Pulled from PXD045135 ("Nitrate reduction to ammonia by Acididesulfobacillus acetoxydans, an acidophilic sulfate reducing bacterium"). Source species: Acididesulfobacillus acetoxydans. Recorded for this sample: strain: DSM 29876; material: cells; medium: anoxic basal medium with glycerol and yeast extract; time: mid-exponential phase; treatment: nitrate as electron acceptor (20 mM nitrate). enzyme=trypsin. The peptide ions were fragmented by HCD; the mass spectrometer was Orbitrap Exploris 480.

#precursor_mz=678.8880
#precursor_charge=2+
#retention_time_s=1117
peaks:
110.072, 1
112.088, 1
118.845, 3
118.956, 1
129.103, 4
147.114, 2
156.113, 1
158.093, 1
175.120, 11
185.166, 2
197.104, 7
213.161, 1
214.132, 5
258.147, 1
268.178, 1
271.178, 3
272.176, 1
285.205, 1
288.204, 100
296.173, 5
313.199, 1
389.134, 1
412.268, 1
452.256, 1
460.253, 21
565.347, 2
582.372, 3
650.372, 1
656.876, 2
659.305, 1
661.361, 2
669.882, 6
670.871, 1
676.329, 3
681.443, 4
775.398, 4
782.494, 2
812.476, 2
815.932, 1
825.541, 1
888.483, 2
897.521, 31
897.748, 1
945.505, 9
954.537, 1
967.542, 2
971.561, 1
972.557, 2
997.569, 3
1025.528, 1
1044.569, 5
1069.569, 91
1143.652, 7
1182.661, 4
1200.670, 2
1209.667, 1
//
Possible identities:
* GRVVGLVTDGDLR (very high)
Chemical formula: C57H101N19O19 | Error: +6.9 ppm | Backbone bonds with an ion: 12 of 12 | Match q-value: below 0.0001 | Protein: CBS domain protein (DEACI_0430, A0A8S0WVR3) | Residues: 41-53 | Species: Acididesulfobacillus acetoxydans | Residues the ladder does not order: none
Matched peaks:
ion	m/z
y2	288.204
b11	1069.569
b9	897.521
y4	460.253
y1	175.120
y9	945.505
b2-NH3	197.104
y11	1143.652
precursor-H2O++	669.882
y10	1044.569
b2	214.132
b3-NH3	296.173
y7	775.398
b7	681.443
b12	1182.661
y2-NH3	271.178
y6	676.329
b6	582.372
internal LV-CO	185.166
y8	888.483
b6-NH3	565.347
b8	782.494
y1-NH3	158.093
b4	412.268
y12++	650.372
b10	954.537
internal LV	213.161
y6-NH3	659.305
a3	285.205
b3	313.199
internal TDGD	389.134
imm R-NH3	112.088